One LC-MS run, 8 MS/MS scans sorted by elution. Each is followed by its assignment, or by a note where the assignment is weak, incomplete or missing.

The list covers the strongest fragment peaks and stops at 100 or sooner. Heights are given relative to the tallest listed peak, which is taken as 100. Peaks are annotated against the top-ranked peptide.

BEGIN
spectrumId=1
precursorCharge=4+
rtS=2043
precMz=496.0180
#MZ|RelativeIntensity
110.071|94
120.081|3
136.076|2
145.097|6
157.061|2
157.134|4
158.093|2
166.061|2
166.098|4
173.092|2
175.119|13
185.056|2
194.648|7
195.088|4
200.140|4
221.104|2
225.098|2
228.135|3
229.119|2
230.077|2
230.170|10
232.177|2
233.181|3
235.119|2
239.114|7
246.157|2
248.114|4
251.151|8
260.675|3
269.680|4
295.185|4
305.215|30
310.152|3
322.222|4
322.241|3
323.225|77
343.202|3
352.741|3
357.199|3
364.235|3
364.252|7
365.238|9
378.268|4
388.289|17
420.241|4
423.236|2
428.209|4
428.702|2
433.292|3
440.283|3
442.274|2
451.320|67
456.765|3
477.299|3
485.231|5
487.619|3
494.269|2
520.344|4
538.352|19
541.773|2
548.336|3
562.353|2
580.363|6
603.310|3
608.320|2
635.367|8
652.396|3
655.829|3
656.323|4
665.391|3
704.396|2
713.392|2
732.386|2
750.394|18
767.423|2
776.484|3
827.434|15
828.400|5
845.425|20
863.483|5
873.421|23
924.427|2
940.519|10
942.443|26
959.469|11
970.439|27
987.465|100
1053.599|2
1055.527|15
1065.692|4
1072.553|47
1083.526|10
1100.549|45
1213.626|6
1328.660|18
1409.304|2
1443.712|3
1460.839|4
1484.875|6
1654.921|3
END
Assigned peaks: 451.320 = y1 +K(tmtpro), 538.352 = y2 +S, 269.680 = y2++, 652.396 = y3 +N, 767.423 = y4 +D, 873.421 = b5, 987.465 = b6 +N, 1100.549 = b7 +I, 1213.626 = b8 +L, 1328.660 = b9 +D, 520.344 = y2-H2O, 260.675 = y2-H2O++, 635.367 = y3-NH3, 750.394 = y4-NH3, 863.483 = y5-NH3, 428.209 = b5-H2O++, 970.439 = b6-NH3, 485.231 = b6-H2O++, 1083.526 = b7-NH3, 541.773 = b7-H2O++, 655.829 = b9-H2O++, 656.323 = b9-NH3++, 845.425 = a5, 959.469 = a6, 1072.553 = a7, 200.140 = internal NI-CO, 225.098 = internal SH, 228.135 = internal NI, 229.119 = internal LD, 230.077 = internal DN, 110.071 = imm H, 305.215 = tag ion
Suggested sequence: (tmtpro)-C(cam)PSSHNILDNSK(tmtpro) at M+1 [0.99]
Mods: a TMTpro tag on the N-terminus, carbamidomethylation on C1 and a TMTpro tag on K12; Matched intensity: 61%; Residues the ladder does not order: C1-H5

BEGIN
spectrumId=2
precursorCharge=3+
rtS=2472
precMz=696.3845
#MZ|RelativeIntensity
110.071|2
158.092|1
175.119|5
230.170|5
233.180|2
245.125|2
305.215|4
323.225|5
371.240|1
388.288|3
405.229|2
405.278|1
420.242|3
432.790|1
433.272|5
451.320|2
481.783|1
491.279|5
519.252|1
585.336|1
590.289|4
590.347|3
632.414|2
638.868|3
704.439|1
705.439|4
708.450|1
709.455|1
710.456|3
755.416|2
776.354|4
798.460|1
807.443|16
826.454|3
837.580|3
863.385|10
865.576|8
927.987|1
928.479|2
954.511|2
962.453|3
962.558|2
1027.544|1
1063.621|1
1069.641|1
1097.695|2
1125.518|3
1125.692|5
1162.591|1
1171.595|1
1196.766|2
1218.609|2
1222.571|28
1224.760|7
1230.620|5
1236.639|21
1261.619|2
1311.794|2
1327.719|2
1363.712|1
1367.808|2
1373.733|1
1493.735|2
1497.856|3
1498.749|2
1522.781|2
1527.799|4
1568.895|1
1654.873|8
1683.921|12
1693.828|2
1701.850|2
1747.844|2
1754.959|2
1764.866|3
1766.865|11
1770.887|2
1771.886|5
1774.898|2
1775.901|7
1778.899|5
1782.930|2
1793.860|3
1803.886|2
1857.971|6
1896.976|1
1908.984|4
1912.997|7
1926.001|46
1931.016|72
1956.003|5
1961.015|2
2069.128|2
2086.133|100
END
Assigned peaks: 175.119 = y1 +R, 519.252 = y5, 590.289 = y6 +A, 776.354 = y8 +GE, 863.385 = y9 +S, 962.453 = y10 +V, 1125.518 = y11 +Y, 1222.571 = y12 +P, 1654.873 = y13 +K(tmtpro), 433.272 = b1 +(tmtpro)-Q, 865.576 = b2 +K(tmtpro), 1125.692 = b4 +PY, 1224.760 = b5 +V, 1311.794 = b6 +S, 1497.856 = b8 +GE, 1568.895 = b9 +A, 1683.921 = b10 +D, 1754.959 = b11 +A, 158.092 = y1-NH3, 245.125 = y2-NH3, 405.278 = a1, 837.580 = a2, 1097.695 = a4, 1196.766 = a5, 305.215 = tag ion
Suggested sequence: (tmtpro)-QK(tmtpro)PYVSGEADAASR [0.99]
Mods: a TMTpro tag on the N-terminus and a TMTpro tag on K2; Matched intensity: 23%; Taxon: Rattus norvegicus; Residues the ladder does not order: G7-E8, A12-S13

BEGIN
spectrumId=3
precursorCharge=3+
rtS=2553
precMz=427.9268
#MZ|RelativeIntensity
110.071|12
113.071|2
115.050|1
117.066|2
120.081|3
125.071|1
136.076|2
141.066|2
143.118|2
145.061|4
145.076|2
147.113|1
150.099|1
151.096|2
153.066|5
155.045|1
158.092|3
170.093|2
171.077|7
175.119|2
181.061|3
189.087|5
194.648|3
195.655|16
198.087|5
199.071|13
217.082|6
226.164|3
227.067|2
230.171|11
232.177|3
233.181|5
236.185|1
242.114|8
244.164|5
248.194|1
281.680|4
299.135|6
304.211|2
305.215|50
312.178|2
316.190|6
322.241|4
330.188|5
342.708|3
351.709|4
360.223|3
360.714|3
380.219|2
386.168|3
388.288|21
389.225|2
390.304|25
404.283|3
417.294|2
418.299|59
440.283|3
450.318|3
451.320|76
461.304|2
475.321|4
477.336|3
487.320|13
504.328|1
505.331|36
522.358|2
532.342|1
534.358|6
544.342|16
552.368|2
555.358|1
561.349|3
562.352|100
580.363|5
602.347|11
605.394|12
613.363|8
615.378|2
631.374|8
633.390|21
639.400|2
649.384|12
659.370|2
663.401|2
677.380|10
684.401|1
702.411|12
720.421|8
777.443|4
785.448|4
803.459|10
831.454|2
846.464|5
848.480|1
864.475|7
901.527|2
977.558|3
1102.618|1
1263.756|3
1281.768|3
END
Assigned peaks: 451.320 = y1 +K(tmtpro), 226.164 = y1++, 580.363 = y2 +E, 649.384 = y3 +S(-h2o), 720.421 = y4 +A, 360.714 = y4++, 777.443 = y5 +G, 389.225 = y5++, 864.475 = y6 +S, 418.299 = b1 +(tmtpro)-I, 505.331 = b2 +S, 562.352 = b3 +G, 633.390 = b4 +A, 702.411 = b5 +S(-h2o), 831.454 = b6 +E, 281.680 = y2-H2O++, 631.374 = y3-H2O, 316.190 = y3-H2O++, 351.709 = y4-H2O++, 380.219 = y5-H2O++, 846.464 = y6-H2O, 487.320 = b2-H2O, 544.342 = b3-H2O, 615.378 = b4-H2O, 684.401 = b5-H2O, 390.304 = a1, 477.336 = a2, 534.358 = a3, 605.394 = a4, 803.459 = a6, 1281.768 = parent, 113.071 = internal AS(-h2o)-CO, 117.066 = internal SG-CO, 141.066 = internal AS(-h2o), 145.061 = internal SG, 171.077 = internal S(-h2o)E-CO, 181.061 = internal S(-h2o)E-H2O, 198.087 = internal GAS(-h2o), 199.071 = internal S(-h2o)E, 305.215 = tag ion
Suggested sequence: (tmtpro)-ISGAS(-h2o)EK(tmtpro) [0.90]
Mods: a TMTpro tag on the N-terminus, dehydration on S5 and a TMTpro tag on K7; Matched intensity: 71%; Residues the ladder does not order: none

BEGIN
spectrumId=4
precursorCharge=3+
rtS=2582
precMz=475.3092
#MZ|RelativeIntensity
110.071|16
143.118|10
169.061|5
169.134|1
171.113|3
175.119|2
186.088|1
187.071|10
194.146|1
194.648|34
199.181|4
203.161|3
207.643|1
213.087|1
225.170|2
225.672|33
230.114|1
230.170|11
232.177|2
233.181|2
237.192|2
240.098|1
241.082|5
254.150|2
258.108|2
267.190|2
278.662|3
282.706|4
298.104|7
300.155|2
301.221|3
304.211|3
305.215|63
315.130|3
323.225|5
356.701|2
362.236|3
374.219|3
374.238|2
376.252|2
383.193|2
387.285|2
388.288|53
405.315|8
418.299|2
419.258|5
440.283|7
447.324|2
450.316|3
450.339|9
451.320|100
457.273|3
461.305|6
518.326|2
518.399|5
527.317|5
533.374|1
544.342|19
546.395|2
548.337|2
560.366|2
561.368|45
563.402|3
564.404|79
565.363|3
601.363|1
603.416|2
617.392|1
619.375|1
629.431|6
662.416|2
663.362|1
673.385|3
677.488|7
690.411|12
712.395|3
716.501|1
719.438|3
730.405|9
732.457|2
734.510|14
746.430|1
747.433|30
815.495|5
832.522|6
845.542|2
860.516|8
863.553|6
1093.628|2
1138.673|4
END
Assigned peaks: 451.320 = y1 +K(tmtpro), 564.404 = y2 +L, 282.706 = y2++, 677.488 = y3 +L, 734.510 = y4 +G, 863.553 = y5 +E, 561.368 = b2 +K(tmtpro)Q, 690.411 = b3 +E, 747.433 = b4 +G, 374.219 = b4++, 860.516 = b5 +L, 546.395 = y2-H2O, 716.501 = y4-H2O, 845.542 = y5-H2O, 544.342 = b2-NH3, 673.385 = b3-NH3, 730.405 = b4-NH3, 405.315 = a1, 533.374 = a2, 662.416 = a3, 719.438 = a4, 832.522 = a5, 143.118 = internal GL-CO, 169.061 = internal EG-H2O, 171.113 = internal GL, 187.071 = internal EG, 230.114 = internal QE-CO, 240.098 = internal QE-H2O, 258.108 = internal QE, 300.155 = internal EGL, 315.130 = internal QEG, 305.215 = tag ion
Suggested sequence: K(tmtpro)QEGLLK(tmtpro) [0.70]

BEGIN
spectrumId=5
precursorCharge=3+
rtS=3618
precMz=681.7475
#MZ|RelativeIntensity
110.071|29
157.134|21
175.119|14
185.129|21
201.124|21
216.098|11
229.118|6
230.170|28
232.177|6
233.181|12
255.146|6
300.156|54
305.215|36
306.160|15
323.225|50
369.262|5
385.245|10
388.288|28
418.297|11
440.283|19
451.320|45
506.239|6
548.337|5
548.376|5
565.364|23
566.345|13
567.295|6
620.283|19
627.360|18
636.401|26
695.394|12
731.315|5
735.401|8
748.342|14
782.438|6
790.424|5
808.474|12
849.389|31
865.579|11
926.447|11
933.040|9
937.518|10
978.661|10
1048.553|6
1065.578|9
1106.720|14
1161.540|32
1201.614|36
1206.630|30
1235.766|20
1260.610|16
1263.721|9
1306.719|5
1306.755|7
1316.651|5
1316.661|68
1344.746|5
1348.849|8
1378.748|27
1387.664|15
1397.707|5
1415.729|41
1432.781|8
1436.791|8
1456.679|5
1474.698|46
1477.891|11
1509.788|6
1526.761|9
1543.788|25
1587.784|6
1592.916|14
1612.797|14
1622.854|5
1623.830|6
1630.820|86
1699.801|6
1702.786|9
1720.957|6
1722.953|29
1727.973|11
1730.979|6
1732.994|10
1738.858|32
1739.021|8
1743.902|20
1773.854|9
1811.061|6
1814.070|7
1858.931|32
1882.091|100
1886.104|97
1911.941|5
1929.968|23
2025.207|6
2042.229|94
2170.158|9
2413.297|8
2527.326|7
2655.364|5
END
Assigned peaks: 451.320 = y1 +K(tmtpro), 566.345 = y2 +D, 695.394 = y3 +E, 808.474 = y4 +L, 937.518 = y5 +E, 1065.578 = y6 +Q, 1306.719 = y8 +QL, 369.262 = b1++ +(tmtpro)-K(tmtpro), 865.579 = b2 +Q, 978.661 = b3 +L, 1106.720 = b4 +Q, 1235.766 = b5 +E, 1348.849 = b6 +L, 1477.891 = b7 +E, 1592.916 = b8 +D, 548.337 = y2-H2O, 1048.553 = y6-NH3, 305.215 = tag ion
Suggested sequence: (tmtpro)-K(tmtpro)QLQELEDK(tmtpro) [0.90]
Mods: a TMTpro tag on the N-terminus, a TMTpro tag on K1 and a TMTpro tag on K9; Matched intensity: 13%; Taxon: Rattus norvegicus; Residues the ladder does not order: none

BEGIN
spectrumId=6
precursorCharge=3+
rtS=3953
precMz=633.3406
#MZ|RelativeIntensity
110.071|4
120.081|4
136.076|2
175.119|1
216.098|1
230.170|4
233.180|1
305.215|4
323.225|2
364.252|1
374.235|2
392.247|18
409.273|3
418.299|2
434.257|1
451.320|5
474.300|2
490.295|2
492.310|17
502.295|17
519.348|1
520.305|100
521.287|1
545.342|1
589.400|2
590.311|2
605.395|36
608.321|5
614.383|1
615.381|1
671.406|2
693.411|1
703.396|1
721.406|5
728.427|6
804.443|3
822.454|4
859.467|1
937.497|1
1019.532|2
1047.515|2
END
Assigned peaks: 451.320 = y1 +K(tmtpro), 614.383 = y2 +Y, 671.406 = y3 +G, 728.427 = y4 +G, 859.467 = y5 +M, 434.257 = b1 +(tmtpro)-E, 521.287 = b2 +S, 608.321 = b3 +S, 721.406 = b4 +L, 822.454 = b5 +T, 590.311 = b3-H2O, 703.396 = b4-H2O, 804.443 = b5-H2O, 1019.532 = b7-H2O, 693.411 = a4, 136.076 = imm Y, 305.215 = tag ion, 615.381 = y2 M+1
Suggested sequence: (tmtpro)-ESSLTNTMGGYK(tmtpro) at M+2 [0.90]
Mods: a TMTpro tag on the N-terminus and a TMTpro tag on K12; Matched intensity: 17%; Residues the ladder does not order: N6-T7

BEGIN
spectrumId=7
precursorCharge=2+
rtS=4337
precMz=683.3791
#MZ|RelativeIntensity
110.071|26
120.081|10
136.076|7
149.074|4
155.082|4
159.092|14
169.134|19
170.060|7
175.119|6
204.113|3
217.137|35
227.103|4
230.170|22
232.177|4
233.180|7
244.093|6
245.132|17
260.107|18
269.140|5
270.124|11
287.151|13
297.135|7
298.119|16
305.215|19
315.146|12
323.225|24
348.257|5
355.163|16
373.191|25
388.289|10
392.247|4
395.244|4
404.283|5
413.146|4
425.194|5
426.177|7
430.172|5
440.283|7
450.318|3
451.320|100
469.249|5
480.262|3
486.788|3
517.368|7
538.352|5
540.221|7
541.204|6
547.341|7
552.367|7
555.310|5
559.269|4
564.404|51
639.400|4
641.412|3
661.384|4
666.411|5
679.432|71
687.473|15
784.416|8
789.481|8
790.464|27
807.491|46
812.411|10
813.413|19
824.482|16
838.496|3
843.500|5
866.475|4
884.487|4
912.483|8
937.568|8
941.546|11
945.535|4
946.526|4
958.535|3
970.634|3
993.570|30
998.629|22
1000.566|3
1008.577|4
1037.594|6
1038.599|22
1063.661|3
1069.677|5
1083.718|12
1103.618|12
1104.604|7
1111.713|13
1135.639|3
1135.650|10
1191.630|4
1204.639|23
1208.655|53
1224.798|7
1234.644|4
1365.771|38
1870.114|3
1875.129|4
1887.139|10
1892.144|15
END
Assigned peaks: 451.320 = y1 +K(tmtpro), 564.404 = y2 +I, 679.432 = y3 +D, 807.491 = y4 +Q, 993.570 = y5 +W, 245.132 = b2 +IM, 373.191 = b3 +Q, 559.269 = b4 +W, 789.481 = y4-H2O, 790.464 = y4-NH3, 395.244 = y4-H2O++, 1103.618 = y6-H2O, 1104.604 = y6-NH3, 217.137 = a2, 430.172 = internal WQD, 159.092 = imm W, 305.215 = tag ion
Suggested sequence: IMQWQDIK(tmtpro) [0.99]
Mods: a TMTpro tag on K8; Matched intensity: 38%; Residues the ladder does not order: I1-M2

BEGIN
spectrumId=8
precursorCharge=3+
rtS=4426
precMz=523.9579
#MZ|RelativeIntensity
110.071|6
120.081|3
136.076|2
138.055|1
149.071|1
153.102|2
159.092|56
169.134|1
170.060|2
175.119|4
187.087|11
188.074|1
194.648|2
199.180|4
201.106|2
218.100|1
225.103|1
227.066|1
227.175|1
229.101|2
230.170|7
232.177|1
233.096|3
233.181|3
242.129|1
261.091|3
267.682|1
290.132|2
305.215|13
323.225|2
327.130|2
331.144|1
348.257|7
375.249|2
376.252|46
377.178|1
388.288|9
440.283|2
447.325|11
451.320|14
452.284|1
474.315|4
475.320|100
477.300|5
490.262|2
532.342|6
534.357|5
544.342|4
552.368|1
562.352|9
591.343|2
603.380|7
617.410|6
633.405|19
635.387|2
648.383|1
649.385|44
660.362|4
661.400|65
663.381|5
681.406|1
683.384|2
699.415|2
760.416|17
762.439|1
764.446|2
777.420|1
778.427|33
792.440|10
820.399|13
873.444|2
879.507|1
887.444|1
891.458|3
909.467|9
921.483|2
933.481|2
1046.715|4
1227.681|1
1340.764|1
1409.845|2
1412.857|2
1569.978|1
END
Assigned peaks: 451.320 = y1 +K(tmtpro), 534.357 = y2 +T(-h2o), 267.682 = y2++, 649.385 = y3 +D, 778.427 = y4 +E, 909.467 = y5 +M, 376.252 = b1 +(tmtpro)-A, 475.320 = b2 +V, 661.400 = b3 +W, 792.440 = b4 +M, 921.483 = b5 +E, 760.416 = y4-H2O, 891.458 = y5-H2O, 348.257 = a1, 447.325 = a2, 633.405 = a3, 764.446 = a4, 233.096 = internal ME-CO, 261.091 = internal ME, 159.092 = imm W, 305.215 = tag ion
Suggested sequence: (tmtpro)-AVWMEDT(-h2o)K(tmtpro) [0.70] or (tmtpro)-AVWMED(-h2o)TK(tmtpro) [0.20]
The fragments leave the site open.
Taxon: Rattus norvegicus

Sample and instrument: The specimen is from Rattus norvegicus. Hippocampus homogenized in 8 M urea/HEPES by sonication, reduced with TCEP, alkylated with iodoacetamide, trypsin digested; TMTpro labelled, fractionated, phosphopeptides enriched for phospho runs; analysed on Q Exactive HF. Sample details: material: hippocampus; time: young adult (8 weeks old at start); tmt mix: ethanol gavage and water gavage rats; fraction: 4. The digest was prepared with trypsin. The mass spectrometer used for acquisition was Q Exactive HF.